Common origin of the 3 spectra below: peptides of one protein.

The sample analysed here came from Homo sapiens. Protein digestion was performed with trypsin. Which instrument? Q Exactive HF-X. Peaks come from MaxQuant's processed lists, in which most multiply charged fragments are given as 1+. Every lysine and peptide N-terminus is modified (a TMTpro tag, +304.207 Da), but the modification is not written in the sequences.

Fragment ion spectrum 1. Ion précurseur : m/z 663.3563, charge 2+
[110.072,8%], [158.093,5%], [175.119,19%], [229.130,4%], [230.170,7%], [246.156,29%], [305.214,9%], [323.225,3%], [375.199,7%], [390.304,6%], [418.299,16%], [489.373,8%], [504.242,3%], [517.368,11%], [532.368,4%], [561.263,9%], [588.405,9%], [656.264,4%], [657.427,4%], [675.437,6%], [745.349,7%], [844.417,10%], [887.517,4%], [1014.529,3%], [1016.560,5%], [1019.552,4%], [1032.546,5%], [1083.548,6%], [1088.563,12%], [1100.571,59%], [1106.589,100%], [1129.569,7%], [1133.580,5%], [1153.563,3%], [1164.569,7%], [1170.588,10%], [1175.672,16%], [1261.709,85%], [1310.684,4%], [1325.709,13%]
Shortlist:
1. LVASM[Oxidation]EEAR [99%]
Peak assignments: 158.093 [y1-NH3]; 175.119 [y1]; 229.130 [y2-NH3]; 246.156 [y2]; 305.214 [tag ion]; 375.199 [y3]; 390.304 [a1]; 418.299 [b1]; 489.373 [a2]; 504.242 [y4]; 517.368 [b2]; 588.405 [b3]; 657.427 [b4-H2O]; 675.437 [b4]; 745.349 [y7-CH4SO]; 844.417 [y8-CH4SO]; 887.517 [b6-CH4SO]; 1016.560 [b7-CH4SO]; 1133.580 [b8-H2O]; 1325.709 [p]

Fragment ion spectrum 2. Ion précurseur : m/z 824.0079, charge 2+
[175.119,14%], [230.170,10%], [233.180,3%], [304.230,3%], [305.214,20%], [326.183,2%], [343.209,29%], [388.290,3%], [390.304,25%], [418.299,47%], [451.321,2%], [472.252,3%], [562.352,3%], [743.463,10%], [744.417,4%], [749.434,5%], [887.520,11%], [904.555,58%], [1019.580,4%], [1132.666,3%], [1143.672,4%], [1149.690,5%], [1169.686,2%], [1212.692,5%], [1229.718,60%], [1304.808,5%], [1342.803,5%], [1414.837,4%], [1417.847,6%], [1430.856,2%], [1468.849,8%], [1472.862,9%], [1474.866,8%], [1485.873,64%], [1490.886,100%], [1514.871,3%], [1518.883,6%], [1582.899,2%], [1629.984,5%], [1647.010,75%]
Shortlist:
1. LPLDKEPAR [99%]
Peak assignments: 175.119 [y1]; 305.214 [tag ion]; 326.183 [y3-NH3]; 343.209 [y3]; 390.304 [a1]; 418.299 [b1]; 472.252 [y4]; 562.352 [internal KE]; 743.463 [b4]; 887.520 [y5-NH3]; 904.555 [y5]; 1019.580 [y6]; 1132.666 [y7]; 1212.692 [y8-NH3]; 1229.718 [y8]; 1304.808 [b6]; 1647.010 [p]

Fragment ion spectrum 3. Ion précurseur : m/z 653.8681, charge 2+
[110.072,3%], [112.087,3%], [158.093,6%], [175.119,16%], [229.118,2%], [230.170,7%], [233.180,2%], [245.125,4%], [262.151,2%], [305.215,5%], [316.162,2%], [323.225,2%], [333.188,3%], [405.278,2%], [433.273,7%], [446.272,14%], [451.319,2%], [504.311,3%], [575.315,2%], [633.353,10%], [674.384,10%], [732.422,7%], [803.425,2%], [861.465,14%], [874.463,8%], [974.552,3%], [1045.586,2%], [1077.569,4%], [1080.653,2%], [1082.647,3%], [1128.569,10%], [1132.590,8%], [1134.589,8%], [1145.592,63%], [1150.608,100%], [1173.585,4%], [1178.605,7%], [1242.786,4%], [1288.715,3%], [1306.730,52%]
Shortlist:
1. QAEVELASR [99%]
Peak assignments: 112.087 [immonium R-NH3]; 158.093 [y1-NH3]; 175.119 [y1]; 245.125 [y2-NH3]; 262.151 [y2]; 305.215 [tag ion]; 316.162 [y3-NH3]; 333.188 [y3]; 405.278 [a1]; 433.273 [b1]; 446.272 [y4]; 504.311 [b2]; 575.315 [y5]; 633.353 [b3]; 674.384 [y6]; 732.422 [b4]; 803.425 [y7]; 861.465 [b5]; 874.463 [y8]; 974.552 [b6]; 1045.586 [b7]; 1306.730 [p]

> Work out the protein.
Plectin (PLEC, Q15149).